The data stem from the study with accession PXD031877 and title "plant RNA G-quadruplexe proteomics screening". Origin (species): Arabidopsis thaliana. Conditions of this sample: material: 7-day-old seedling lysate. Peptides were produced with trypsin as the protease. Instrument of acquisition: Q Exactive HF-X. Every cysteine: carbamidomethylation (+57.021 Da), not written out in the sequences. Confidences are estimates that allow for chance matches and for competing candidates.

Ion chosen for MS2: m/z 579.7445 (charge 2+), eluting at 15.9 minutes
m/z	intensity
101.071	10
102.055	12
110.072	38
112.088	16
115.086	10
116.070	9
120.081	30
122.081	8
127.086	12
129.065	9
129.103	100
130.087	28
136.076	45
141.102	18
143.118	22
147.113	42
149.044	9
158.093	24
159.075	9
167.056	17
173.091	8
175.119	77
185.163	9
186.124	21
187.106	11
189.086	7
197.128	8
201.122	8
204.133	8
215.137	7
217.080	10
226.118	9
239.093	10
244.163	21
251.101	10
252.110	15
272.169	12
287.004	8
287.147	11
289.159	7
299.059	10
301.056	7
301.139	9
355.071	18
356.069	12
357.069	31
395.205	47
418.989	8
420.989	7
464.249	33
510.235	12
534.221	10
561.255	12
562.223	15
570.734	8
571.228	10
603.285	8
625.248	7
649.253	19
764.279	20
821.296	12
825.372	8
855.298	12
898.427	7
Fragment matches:
* 175.119 = y1 +R
* 395.205 = y3 +GY
* 510.235 = y4 +D
* 625.248 = y5 +D
* 855.298 = y7 +DD
* 534.221 = b4
* 649.253 = b5 +D
* 764.279 = b6 +D
* 821.296 = b7 +G
* 158.093 = y1-17
* 287.147 = b2-17
* 570.734 = precursor-18(2+)
* 571.228 = precursor-17(2+)
* 112.088 = imm. R-17
* 120.081 = imm. F
* 136.076 = imm. Y
Candidate: FRDDDDGYR, confident, 99%
Chemical formula: C48H67N15O19
Calculated mass: 1157.4738 Da
Precursor mass error: +0.6 ppm
Backbone bonds with an ion: 6 of 8
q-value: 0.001
Measured neutral mass: 1157.474 Da
Order not fixed by the main ion series: F1-R2